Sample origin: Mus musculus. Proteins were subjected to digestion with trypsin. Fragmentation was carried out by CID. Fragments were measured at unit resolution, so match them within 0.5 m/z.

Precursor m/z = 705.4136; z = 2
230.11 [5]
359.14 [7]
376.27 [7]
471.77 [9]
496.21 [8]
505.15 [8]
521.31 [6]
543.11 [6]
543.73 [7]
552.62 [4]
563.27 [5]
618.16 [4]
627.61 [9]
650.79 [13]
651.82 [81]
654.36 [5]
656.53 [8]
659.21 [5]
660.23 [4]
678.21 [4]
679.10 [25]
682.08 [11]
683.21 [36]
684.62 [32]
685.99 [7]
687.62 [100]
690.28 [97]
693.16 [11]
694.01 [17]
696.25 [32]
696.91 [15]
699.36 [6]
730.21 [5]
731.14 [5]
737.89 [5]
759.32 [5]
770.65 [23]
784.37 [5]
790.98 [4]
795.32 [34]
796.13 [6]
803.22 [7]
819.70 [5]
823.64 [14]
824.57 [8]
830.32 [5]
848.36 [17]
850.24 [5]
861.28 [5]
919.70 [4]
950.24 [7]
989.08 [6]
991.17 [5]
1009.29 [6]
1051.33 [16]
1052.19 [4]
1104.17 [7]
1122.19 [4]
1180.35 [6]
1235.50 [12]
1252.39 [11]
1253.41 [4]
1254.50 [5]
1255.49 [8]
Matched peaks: b5 (795.32); prec-H2O++ (696.25); b4 (694.01); y9 (1051.33); b9 (1235.50); y8 (950.24); y7 (803.22); b1 (359.14); b5 isotope (796.13); b7 (1009.29); y6-NH3 (699.36); y9 isotope (1052.19)
What it could be: {"[TMT6plex]-ETFSTLTLLR": 0.99}
Modified residues: a TMT 6/10/11-plex tag on the N-terminus
Formula: C61[13C]4H109N14[15N]O19
Theoretical neutral mass: 1408.8129 Da
Share of listed intensity explained: 18%
Bond coverage: 7 of 9
Observed mass: 1408.813 Da